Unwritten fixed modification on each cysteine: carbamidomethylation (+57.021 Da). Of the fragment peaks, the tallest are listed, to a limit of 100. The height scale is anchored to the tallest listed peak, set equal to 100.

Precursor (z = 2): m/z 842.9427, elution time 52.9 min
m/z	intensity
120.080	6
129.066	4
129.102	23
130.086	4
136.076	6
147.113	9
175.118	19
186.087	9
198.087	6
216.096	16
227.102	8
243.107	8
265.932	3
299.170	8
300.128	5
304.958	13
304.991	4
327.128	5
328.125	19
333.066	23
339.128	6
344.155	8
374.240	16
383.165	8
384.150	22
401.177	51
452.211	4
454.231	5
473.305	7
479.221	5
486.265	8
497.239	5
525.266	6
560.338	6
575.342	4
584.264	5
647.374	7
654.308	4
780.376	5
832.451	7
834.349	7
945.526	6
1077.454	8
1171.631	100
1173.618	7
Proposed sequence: TNQGIPELNASSVGVAK
ID confidence: 99%
Mods: none | Calculated monoisotopic mass: 1683.8792 Da | Error: -4.9 ppm | Species: Mus musculus | Precursor neutral mass: 1683.871 Da | Order not shown by the fragments: T1-N2, P6-E7, N9-A10, G14-A16
Ion assignments: 147.113 = y1+; 374.240 = y4+; 473.305 = y5+; 560.338 = y6+; 647.374 = y7+; 832.451 = y9+; 945.526 = y10+; 1171.631 = y12+; 216.096 = b2+; 344.155 = b3+; 401.177 = b4+; 129.102 = y1-H2O+; 130.086 = y1-NH3+; 198.087 = b2-H2O+; 327.128 = b3-NH3+; 383.165 = b4-H2O+; 384.150 = b4-NH3+; 497.239 = b5-NH3+; 186.087 = int QG; 227.102 = int PE; 243.107 = int NQ; 299.170 = int QGI; 300.128 = int NQG; 454.231 = int PELN; 525.266 = int PELNA

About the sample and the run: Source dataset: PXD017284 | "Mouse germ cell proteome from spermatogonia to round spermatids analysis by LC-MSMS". The sample was prepared from Mus musculus. Sample details: material: male germ cells; fraction: fraction 3. Protein cleavage by trypsin. Acquisition: HCD on Q Exactive HF.